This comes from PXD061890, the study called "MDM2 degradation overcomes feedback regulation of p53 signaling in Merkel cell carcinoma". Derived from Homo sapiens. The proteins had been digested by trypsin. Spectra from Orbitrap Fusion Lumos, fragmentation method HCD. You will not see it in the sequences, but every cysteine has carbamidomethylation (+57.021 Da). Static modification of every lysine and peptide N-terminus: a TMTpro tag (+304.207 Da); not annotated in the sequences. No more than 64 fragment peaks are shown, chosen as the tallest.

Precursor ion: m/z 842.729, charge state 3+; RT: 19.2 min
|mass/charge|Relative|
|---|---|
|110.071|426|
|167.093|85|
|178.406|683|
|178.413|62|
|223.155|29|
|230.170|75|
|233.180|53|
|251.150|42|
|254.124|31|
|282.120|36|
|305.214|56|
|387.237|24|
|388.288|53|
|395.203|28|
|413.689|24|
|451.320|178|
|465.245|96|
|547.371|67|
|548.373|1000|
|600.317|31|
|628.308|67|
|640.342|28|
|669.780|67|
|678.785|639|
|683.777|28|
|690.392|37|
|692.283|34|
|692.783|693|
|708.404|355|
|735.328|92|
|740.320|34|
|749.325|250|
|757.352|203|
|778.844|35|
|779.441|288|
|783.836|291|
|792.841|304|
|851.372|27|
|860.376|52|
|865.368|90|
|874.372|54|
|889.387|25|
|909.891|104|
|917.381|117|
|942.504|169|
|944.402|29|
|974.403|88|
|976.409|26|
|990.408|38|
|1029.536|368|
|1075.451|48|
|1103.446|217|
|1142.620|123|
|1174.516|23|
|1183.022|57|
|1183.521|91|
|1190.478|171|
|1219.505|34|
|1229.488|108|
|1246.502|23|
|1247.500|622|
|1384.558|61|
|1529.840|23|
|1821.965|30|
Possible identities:
1) CYECGESGHLSYACPK - 0.99
Observed mass: 2525.165 Da
Residues whose order the peaks leave open: none
Peak identities:
m/z 110.071: immonium H
m/z 223.155: internal HL-CO
m/z 251.150: internal HL
m/z 282.120: internal SGH
m/z 305.214: intact tag
m/z 395.203: internal SGHL
m/z 451.320: y1
m/z 465.245: b1
m/z 548.373: y2
m/z 600.317: a2
m/z 628.308: b2
m/z 640.342: y8(2+)
m/z 683.777: b9-H2O(2+)
m/z 690.392: y3-H2O
m/z 692.783: b9(2+)
m/z 708.404: y3
m/z 740.320: b10-H2O(2+)
m/z 749.325: b10(2+)
m/z 757.352: b3
m/z 779.441: y4
m/z 783.836: b11-H2O(2+)
m/z 792.841: b11(2+)
m/z 865.368: b12-H2O(2+)
m/z 874.372: b12(2+)
m/z 889.387: a4
m/z 909.891: b13(2+)
m/z 917.381: b4
m/z 942.504: y5
m/z 974.403: b5
m/z 1029.536: y6
m/z 1075.451: a6
m/z 1103.446: b6
m/z 1142.620: y7
m/z 1190.478: b7
m/z 1219.505: a8
m/z 1229.488: b8-H2O
m/z 1247.500: b8
m/z 1384.558: b9